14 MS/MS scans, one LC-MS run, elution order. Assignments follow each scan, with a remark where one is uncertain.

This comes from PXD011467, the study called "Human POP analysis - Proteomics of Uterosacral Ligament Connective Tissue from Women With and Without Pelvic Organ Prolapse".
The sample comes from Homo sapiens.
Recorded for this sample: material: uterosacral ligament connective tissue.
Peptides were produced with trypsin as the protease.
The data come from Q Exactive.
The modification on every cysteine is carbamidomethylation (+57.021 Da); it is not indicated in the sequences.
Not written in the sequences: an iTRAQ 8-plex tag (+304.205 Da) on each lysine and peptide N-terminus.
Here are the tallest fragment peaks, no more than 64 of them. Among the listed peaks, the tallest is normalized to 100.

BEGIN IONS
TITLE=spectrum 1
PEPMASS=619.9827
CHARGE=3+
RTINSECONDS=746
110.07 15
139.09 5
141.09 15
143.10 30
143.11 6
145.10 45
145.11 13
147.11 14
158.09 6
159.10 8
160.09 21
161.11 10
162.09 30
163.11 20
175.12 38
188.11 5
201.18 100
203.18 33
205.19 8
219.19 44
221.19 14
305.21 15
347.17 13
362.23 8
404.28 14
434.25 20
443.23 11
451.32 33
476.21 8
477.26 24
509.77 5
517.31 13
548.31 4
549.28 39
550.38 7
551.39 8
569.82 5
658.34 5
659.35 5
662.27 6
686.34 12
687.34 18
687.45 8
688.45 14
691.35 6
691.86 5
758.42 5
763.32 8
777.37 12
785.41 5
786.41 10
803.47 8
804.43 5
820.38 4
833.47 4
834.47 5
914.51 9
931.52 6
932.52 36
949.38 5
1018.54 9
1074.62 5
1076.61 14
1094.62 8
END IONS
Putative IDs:
1. GDKGETGEQ[+0.9840]GDR, probability 90%
Theoretical neutral mass: 1856.9326 Da; Error: -3.4 ppm; Bond coverage: 8 of 11; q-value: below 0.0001; Stretches of unproven order: G4-E5, G7-E8, G10-D11
Annotation: 158.09 = y1-NH3+ | 175.12 = y1+ | 347.17 = y3+ | 362.23 = b1+ | 476.21 = y4+ | 477.26 = b2+ | 548.31 = b5++ | 662.27 = y6+ | 691.35 = y10++ | 691.86 = b8++ | 763.32 = y7+ | 949.38 = y9+

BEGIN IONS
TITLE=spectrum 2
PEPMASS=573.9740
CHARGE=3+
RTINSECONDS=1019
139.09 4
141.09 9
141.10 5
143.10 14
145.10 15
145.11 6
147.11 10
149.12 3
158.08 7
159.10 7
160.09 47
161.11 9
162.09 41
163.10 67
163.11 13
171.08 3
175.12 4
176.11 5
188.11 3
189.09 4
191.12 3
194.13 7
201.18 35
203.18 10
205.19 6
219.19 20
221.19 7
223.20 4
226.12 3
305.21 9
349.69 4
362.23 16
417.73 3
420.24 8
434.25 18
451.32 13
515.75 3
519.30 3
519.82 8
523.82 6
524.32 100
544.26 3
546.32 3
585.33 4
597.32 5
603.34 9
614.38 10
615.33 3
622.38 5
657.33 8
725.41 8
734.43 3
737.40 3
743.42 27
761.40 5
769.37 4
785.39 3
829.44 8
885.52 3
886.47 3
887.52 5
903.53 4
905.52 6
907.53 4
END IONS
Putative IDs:
1. GPSGP[+15.9949]P[+15.9949]GPDGNK, probability 40%
Annotation: 305.21 = cleaved tag | 362.23 = b1+ | 417.73 = y5++ | 451.32 = y1+ | 546.32 = b3+ | 585.33 = b4-H2O+ | 603.34 = b4+ | 622.38 = y3+ | 737.40 = y4+ | 829.44 = b6+ | 886.47 = b7+

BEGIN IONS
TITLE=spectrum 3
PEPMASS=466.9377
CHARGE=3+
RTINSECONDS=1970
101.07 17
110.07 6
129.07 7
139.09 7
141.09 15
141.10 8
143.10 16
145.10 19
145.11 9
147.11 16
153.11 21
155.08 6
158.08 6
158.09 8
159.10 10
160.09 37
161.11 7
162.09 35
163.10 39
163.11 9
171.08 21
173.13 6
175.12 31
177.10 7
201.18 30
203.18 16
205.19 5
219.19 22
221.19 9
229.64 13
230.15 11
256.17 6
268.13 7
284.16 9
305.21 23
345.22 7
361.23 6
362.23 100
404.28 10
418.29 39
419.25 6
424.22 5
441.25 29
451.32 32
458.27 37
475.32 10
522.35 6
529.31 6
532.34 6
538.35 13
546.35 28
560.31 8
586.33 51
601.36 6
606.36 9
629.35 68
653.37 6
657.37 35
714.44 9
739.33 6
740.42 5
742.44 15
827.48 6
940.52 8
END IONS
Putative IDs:
1. GPP[+15.9949]GLAGAP[+15.9949]GLR, probability 90%
Theoretical neutral mass: 1397.7934 Da; Error: -1.5 ppm; Bond coverage: 10 of 11; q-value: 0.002; Stretches of unproven order: G10-L11
Annotation: 158.09 = y1-NH3+ | 175.12 = y1+ | 229.64 = y4++ | 268.13 = int(PP[+15.9949]G) | 284.16 = int(P[+15.9949]GL) | 345.22 = y3+ | 362.23 = b1+ | 441.25 = y4-NH3+ | 458.27 = y4+ | 529.31 = y5+ | 586.33 = y6+ | 601.36 = a4+ | 629.35 = b4+ | 657.37 = y7+ | 714.44 = a5+ | 742.44 = b5+ | 827.48 = y9+ | 940.52 = y10+

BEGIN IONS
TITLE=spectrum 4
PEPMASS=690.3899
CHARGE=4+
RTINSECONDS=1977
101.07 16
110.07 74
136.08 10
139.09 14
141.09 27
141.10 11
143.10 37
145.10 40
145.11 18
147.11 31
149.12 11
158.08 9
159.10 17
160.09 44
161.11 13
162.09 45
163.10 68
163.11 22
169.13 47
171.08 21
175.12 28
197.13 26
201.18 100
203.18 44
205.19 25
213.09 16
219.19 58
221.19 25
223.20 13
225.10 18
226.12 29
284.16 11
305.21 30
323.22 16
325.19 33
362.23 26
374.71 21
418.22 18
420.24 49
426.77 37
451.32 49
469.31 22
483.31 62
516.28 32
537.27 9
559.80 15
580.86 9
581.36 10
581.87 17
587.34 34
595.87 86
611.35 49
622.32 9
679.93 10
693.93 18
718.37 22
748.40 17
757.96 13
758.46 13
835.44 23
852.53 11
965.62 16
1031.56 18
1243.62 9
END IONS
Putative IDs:
1. DKLPQPVQPDPVSHCK with an M+1 precursor, probability 98%
Theoretical neutral mass: 2756.5411 Da; Bond coverage: 11 of 15; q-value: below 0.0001; Stretches of unproven order: P4-Q5, P6-V7, P9-D10, P11-V12
Annotation: 101.07 = imm(Q) | 110.07 = imm(H) | 284.16 = int(PVS) | 305.21 = cleaved tag | 325.19 = int(QPV) | 374.71 = y3++ | 418.22 = y4++ | 420.24 = b1+ | 426.77 = b2++ | 451.32 = y1+ | 483.31 = b3++ | 516.28 = y6++ | 537.27 = int(PVQPD) | 595.87 = b5++ | 611.35 = y2+ | 622.32 = y8++ | 693.93 = b7++ | 748.40 = y3+ | 757.96 = b8++ | 758.46 = b8++ 13C | 835.44 = y4+ | 852.53 = b2+ | 965.62 = b3+ | 1031.56 = y6+ | 1243.62 = y8+

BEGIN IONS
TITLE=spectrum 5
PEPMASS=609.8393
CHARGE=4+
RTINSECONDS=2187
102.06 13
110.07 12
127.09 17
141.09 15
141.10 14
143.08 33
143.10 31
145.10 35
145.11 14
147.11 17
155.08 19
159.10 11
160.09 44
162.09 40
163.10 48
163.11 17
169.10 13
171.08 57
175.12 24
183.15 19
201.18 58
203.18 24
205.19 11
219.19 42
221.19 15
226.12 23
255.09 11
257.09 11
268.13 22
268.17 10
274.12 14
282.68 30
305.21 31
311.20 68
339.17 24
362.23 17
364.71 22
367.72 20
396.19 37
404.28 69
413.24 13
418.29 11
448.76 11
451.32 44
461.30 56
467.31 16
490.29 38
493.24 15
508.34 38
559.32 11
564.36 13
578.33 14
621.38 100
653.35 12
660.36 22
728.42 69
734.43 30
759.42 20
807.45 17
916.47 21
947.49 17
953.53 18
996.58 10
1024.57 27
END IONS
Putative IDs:
1. VGPP[+15.9949]GPAGAP[+15.9949]GPAGPLGEP[+15.9949]GK, probability 30%
Annotation: 102.06 = imm(E) | 226.12 = int(GPA) | 268.13 = int(GPP[+15.9949]) | 268.17 = int(GPL) | 305.21 = cleaved tag | 311.20 = y3++ | 339.17 = int(P[+15.9949]GPA) | 396.19 = int(P[+15.9949]GPAG) | 404.28 = b1+ | 451.32 = y1+ | 461.30 = b2+ | 493.24 = int(PP[+15.9949]GPAG) | 508.34 = y2+ | 621.38 = y3+ | 728.42 = b5+ | 807.45 = y5+ | 953.53 = b8+ | 996.58 = a9+ | 1024.57 = b9+

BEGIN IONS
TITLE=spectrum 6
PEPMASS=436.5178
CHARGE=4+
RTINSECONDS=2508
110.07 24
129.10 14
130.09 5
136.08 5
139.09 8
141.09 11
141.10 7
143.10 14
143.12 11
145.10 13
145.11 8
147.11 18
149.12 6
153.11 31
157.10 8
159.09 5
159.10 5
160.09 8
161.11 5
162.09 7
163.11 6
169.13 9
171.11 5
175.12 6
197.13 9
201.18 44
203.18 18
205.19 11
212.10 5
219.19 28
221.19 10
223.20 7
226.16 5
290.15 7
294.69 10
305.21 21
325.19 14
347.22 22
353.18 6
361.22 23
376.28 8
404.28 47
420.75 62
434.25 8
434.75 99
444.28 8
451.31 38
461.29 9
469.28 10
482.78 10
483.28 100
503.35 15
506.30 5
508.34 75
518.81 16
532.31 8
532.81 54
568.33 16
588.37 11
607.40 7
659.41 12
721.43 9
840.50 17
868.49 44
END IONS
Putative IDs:
1. RPYFPVAVGK with an M+1 precursor, probability 99%
Theoretical neutral mass: 1741.0500 Da; Bond coverage: 7 of 9; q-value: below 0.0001; Stretches of unproven order: R1-Y3
Annotation: 129.10 = int(VG-CO) | 136.08 = imm(Y) | 143.12 = int(VA-CO) | 157.10 = int(VG) | 169.13 = int(PV-CO) | 171.11 = int(VA) | 197.13 = int(PV) | 226.16 = y1++ | 305.21 = cleaved tag | 361.22 = b3++ | 434.75 = b4++ | 451.31 = y1+ | 483.28 = b5++ | 508.34 = y2+ | 532.81 = b6++ | 568.33 = b7++ | 607.40 = y3+ | 721.43 = b3+ | 840.50 = a4+ | 868.49 = b4+

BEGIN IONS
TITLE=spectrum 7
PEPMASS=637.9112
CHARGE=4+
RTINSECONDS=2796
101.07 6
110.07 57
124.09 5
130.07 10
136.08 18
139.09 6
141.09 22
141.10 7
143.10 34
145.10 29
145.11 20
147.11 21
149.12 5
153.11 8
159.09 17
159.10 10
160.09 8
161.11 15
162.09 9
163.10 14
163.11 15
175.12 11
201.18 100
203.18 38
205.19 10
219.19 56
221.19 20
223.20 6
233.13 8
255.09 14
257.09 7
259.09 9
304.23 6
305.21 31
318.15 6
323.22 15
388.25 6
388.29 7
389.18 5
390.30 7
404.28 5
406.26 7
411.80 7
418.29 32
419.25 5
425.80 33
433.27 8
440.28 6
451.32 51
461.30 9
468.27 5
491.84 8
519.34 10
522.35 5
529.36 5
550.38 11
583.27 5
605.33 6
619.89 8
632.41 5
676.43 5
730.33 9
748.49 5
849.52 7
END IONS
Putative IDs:
1. LKPYGALVDKVK with an M+1 precursor, probability 99%
Theoretical neutral mass: 2546.6235 Da; Bond coverage: 7 of 11; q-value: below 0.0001; Stretches of unproven order: P3-A6, V8-D9
Annotation: 136.08 = imm(Y) | 305.21 = cleaved tag | 390.30 = a1+ | 418.29 = b1+ | 425.80 = b2++ | 451.32 = y1+ | 491.84 = y3++ | 550.38 = y2+ | 619.89 = b6++ | 676.43 = b7++ | 849.52 = y10++

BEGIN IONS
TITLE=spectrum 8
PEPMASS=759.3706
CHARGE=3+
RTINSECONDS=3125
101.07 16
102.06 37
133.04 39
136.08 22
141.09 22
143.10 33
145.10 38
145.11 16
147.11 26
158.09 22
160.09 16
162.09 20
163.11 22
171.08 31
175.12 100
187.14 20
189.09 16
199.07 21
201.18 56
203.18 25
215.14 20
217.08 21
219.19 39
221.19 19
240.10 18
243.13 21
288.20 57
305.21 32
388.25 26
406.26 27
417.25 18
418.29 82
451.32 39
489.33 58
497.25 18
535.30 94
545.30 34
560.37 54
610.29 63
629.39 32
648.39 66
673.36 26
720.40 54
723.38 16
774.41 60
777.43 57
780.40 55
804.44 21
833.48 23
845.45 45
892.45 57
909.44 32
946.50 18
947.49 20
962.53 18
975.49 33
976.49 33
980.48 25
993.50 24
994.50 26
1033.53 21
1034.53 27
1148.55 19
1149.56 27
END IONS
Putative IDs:
1. LAACLEGNCAEGLGTNYR with an M+3 precursor, probability 98%
Theoretical neutral mass: 2272.0883 Da; Bond coverage: 12 of 17; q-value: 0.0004; Stretches of unproven order: G7-C9, G14-Y17
Annotation: 102.06 = imm(E) | 133.04 = imm(C(cam)) | 136.08 = imm(Y) | 158.09 = y1-NH3+ | 175.12 = y1+ | 418.29 = b1+ | 489.33 = b2+ | 560.37 = b3+ | 610.29 = y5+ | 720.40 = b4+ | 723.38 = y6+ | 780.40 = y7+ | 833.48 = b5+ | 909.44 = y8+ | 962.53 = b6+ | 980.48 = y9+

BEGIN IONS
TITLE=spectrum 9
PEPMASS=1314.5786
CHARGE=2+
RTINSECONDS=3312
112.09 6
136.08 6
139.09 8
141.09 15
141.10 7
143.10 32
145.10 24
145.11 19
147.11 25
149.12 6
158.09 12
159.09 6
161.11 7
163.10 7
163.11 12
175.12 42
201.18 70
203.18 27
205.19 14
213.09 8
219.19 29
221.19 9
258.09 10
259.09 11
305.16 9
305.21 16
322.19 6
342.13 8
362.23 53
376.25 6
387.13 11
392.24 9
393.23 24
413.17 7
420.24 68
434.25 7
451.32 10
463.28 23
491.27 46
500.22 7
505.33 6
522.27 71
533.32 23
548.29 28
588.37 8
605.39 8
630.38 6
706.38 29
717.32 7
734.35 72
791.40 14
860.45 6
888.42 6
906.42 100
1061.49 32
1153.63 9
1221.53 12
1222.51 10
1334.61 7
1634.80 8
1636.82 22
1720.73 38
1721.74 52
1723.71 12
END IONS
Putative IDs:
1. GEGWGDPCELCPTEPDEAFR with an M+2 precursor, probability 99%
Theoretical neutral mass: 2625.1419 Da; Bond coverage: 13 of 19; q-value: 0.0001; Stretches of unproven order: W4-G5, P7-E9, P12-E14, P15-D16
Annotation: 112.09 = imm(R-NH3) | 158.09 = y1-NH3+ | 159.09 = imm(W) | 175.12 = y1+ | 213.09 = int(DP) | 258.09 = int(PC) | 305.16 = y2-NH3+ | 322.19 = y2+ | 342.13 = int(EPD) | 362.23 = b1+ | 387.13 = int(PCE) | 393.23 = y3+ | 413.17 = int(PDEA) | 463.28 = a2+ | 491.27 = b2+ | 500.22 = int(PCEL) | 522.27 = y4+ | 548.29 = b3+ | 717.32 = y6-NH3+ | 734.35 = y6+ | 791.40 = b5+ | 888.42 = b6-H2O+ | 906.42 = b6+ | 1061.49 = y9+ | 1221.53 = y10+ | 1334.61 = y11+ | 1720.73 = y14+ | 1721.74 = y14+ 13C

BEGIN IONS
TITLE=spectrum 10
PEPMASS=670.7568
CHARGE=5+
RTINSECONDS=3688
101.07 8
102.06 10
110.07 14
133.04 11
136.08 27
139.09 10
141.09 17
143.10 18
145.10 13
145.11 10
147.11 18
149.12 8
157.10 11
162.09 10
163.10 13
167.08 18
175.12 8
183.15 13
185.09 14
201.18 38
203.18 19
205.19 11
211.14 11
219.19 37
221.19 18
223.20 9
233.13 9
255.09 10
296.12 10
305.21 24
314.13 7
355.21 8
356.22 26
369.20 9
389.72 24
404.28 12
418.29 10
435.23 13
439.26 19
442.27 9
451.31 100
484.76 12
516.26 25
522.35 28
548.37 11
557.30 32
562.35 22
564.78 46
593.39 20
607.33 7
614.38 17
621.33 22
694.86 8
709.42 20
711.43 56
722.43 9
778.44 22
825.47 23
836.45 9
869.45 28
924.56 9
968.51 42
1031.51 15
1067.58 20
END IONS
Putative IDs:
1. HDPTFEPLFPSETTLNPSLAQEAAK with an M+1 precursor, probability 85%
Theoretical neutral mass: 3347.7499 Da; Bond coverage: 10 of 24; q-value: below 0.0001; Stretches of unproven order: P3-E6, P10-Q21
Annotation: 101.07 = imm(Q) | 102.06 = imm(E) | 110.07 = imm(H) | 296.12 = int(DPT-H2O) | 305.21 = cleaved tag | 314.13 = int(DPT) | 369.20 = b4-H2O++ | 442.27 = b1+ | 451.31 = y1+ | 516.26 = b6++ | 522.35 = y2+ | 557.30 = b2+ | 564.78 = b7++ | 593.39 = y3+ | 621.33 = b8++ | 694.86 = b9++ | 722.43 = y4+ | 1031.51 = b6+

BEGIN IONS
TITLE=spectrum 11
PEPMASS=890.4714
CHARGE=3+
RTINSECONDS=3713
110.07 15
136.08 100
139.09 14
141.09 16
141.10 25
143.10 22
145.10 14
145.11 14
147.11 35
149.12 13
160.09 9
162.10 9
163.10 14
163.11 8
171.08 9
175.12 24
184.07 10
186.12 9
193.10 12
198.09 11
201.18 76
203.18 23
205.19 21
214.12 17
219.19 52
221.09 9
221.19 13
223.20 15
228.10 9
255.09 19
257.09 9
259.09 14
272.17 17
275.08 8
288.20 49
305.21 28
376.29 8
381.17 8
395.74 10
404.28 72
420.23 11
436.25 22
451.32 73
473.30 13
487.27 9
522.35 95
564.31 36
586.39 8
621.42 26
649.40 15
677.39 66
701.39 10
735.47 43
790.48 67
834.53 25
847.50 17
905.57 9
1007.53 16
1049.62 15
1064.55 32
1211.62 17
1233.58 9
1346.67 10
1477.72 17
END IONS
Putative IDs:
1. VCLIGCGFSTGYGSAVNVAK with an M+1 precursor, probability 99%
Theoretical neutral mass: 2667.3974 Da; Bond coverage: 15 of 19; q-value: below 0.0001; Stretches of unproven order: S9-Y12, G13-S14
Annotation: 136.08 = imm(Y) | 186.12 = int(VN-CO) | 193.10 = int(GY-CO) | 214.12 = int(VN) | 221.09 = int(GY) | 275.08 = int(GCG) | 305.21 = cleaved tag | 376.29 = a1+ | 404.28 = b1+ | 451.32 = y1+ | 522.35 = y2+ | 564.31 = b2+ | 621.42 = y3+ | 649.40 = a3+ | 677.39 = b3+ | 735.47 = y4+ | 790.48 = b4+ | 834.53 = y5+ | 847.50 = b5+ | 905.57 = y6+ | 1007.53 = b6+ | 1049.62 = y8+ | 1064.55 = b7+ | 1211.62 = b8+

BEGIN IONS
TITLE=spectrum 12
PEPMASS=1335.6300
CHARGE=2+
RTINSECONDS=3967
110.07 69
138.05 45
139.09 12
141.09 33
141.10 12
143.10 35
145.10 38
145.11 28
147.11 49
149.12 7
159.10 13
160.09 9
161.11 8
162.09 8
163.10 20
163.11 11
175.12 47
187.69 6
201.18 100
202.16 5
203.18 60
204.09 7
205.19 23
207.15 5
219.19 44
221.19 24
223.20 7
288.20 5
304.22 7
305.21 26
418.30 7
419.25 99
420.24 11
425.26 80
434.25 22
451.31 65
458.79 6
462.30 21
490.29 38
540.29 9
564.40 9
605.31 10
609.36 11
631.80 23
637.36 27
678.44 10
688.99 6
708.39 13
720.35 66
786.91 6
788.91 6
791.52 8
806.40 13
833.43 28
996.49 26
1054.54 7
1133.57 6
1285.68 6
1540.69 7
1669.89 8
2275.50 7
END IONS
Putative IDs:
1. NAFACFDEEASGFIHEDHLR with an M+1 precursor, probability 90%
Theoretical neutral mass: 2668.2283 Da; Bond coverage: 9 of 19; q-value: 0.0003; Stretches of unproven order: C5-I14, H15-E16
Annotation: 110.07 = imm(H) | 175.12 = y1+ | 288.20 = y2+ | 305.21 = cleaved tag | 419.25 = b1+ | 425.26 = y3+ | 462.30 = a2+ | 490.29 = b2+ | 540.29 = y4+ | 609.36 = a3+ | 637.36 = b3+ | 708.39 = b4+ | 806.40 = y6+

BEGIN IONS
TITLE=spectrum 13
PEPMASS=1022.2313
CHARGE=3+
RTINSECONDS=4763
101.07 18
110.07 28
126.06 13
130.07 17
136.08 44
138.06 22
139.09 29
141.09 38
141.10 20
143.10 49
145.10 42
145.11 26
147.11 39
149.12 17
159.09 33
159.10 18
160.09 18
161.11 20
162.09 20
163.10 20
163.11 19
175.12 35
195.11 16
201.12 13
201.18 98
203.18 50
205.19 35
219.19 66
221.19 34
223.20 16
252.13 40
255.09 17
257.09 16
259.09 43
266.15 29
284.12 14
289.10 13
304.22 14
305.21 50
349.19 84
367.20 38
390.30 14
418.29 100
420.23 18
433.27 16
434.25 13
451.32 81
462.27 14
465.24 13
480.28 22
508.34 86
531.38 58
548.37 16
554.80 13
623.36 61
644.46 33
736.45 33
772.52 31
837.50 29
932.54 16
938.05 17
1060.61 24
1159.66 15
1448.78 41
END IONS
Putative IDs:
1. LLLQCQVSSDPPATIIWTLN[+0.9840]GK with an M+1 precursor, probability 80%
Annotation: 101.07 = imm(Q) | 159.09 = imm(W) | 266.15 = int(PPA) | 305.21 = cleaved tag | 367.20 = int(PPAT) | 390.30 = a1+ | 418.29 = b1+ | 451.32 = y1+ | 480.28 = int(PPATI) | 508.34 = y2+ | 531.38 = b2+ | 623.36 = y3+ | 644.46 = b3+ | 736.45 = y4+ | 772.52 = b4+ | 837.50 = y5+ | 932.54 = b5+ | 1060.61 = b6+ | 1159.66 = b7+ | 1448.78 = b10+

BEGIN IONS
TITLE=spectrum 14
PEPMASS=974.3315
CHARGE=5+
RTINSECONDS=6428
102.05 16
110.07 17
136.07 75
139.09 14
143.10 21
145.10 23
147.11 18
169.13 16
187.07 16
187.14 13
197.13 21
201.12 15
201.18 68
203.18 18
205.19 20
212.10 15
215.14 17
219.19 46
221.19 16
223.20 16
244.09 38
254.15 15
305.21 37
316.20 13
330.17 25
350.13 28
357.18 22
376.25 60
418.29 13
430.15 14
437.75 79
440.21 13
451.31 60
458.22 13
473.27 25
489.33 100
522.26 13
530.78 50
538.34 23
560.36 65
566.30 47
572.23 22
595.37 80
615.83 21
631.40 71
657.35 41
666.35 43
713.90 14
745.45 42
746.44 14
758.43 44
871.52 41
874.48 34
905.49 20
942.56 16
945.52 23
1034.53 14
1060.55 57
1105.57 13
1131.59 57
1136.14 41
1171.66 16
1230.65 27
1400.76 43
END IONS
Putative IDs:
1. AIAANEADAVTLDAGLVYDAYLAPNNLKPVVAEFYGSK with an M+1 precursor, probability 98%
Theoretical neutral mass: 4865.6259 Da; Bond coverage: 20 of 37; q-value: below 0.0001; Stretches of unproven order: T11-L22, P24-K28, P29-V31
Annotation: 102.05 = imm(E) | 136.07 = imm(Y) | 169.13 = int(PV-CO) | 187.07 = int(AD) | 187.14 = int(TL-CO) | 197.13 = int(PV) | 201.12 = int(VT) | 212.10 = int(PN) | 215.14 = int(TL) | 244.09 = int(NE) | 305.21 = cleaved tag | 330.17 = int(TLD) | 350.13 = int(YDA) | 357.18 = int(ADAV) | 376.25 = b1+ | 430.15 = int(NEAD) | 451.31 = y1+ | 489.33 = b2+ | 538.34 = y2+ | 560.36 = b3+ | 595.37 = y3+ | 631.40 = b4+ | 745.45 = b5+ | 758.43 = y4+ | 871.52 = int(PNNLK) | 874.48 = b6+ | 905.49 = y5+ | 945.52 = b7+ | 1034.53 = y6+ | 1060.55 = b8+ | 1105.57 = y7+ | 1131.59 = b9+ | 1136.14 = y15++ | 1171.66 = y16++ | 1230.65 = b10+ | 1400.76 = y10+